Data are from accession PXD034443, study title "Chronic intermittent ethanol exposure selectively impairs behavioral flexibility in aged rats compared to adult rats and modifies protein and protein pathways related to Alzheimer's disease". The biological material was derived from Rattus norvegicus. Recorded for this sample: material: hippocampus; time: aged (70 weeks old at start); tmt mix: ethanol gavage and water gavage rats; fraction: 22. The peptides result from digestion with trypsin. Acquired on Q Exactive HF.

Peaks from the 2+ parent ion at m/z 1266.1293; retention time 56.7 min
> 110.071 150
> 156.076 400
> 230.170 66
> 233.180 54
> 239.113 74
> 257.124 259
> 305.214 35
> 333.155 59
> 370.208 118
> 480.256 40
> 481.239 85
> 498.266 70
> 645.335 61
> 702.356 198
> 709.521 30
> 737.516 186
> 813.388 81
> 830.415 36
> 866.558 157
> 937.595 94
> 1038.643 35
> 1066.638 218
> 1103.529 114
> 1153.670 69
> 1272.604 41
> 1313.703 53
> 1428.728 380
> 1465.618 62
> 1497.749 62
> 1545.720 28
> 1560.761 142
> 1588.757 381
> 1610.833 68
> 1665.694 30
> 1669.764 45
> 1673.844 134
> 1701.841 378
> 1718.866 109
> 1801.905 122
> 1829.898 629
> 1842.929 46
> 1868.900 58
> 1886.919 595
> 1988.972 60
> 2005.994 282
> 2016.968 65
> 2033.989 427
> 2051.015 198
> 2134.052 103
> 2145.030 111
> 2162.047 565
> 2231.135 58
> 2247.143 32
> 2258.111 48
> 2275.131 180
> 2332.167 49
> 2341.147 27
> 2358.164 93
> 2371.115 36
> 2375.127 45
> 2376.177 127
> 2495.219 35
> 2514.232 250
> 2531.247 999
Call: (+304.21)-K(+304.21)EAESC(+57.02)DC(+57.02)LQGFQLTH
Est. probability: 0.99
Could also be: none close
Modifications: a TMTpro tag on the N-terminus, a TMTpro tag on K1, carbamidomethylation on C6 and carbamidomethylation on C8; Molecular formula: C95[13C]14H173N25[15N]4O35S2; Precursor error: -0.0 ppm; Intensity explained: 87%; Neutral mass: 2530.244 Da; Cleavage: one end was not made by the enzyme; Stretches of unproven order: none
Marked peaks: parent+ (2531.247), b10+ (1829.898), b11+ (1886.919), b13+ (2162.047), b12+ (2033.989), y1+ (156.076), b8+ (1588.757), b7+ (1428.728), b9+ (1701.841), a12+ (2005.994), y2+ (257.124), b4+ (1066.638), y6+ (702.356), b1+ (737.516), b14+ (2275.131), b2+ (866.558), H immonium (110.071), a8+ (1560.761), a9+ (1673.844), b15+ (2376.177), a10+ (1801.905), y3+ (370.208), y9+ (1103.529), b13-NH3+ (2145.030), a13+ (2134.052), b3+ (937.595), b15-H2O+ (2358.164), y4-NH3+ (481.239), y7-NH3+ (813.388), y2-H2O+ (239.113), y4+ (498.266), b5+ (1153.670), b12-NH3+ (2016.968), y12+ (1465.618), y5+ (645.335), internal-QGF (333.155), b11-H2O+ (1868.900), b6+ (1313.703), b14-NH3+ (2258.111), y4-H2O+ (480.256), y7+ (830.415), a4+ (1038.643), intact tag (305.214), a14+ (2247.143), a1+ (709.521), y14+ (1665.694)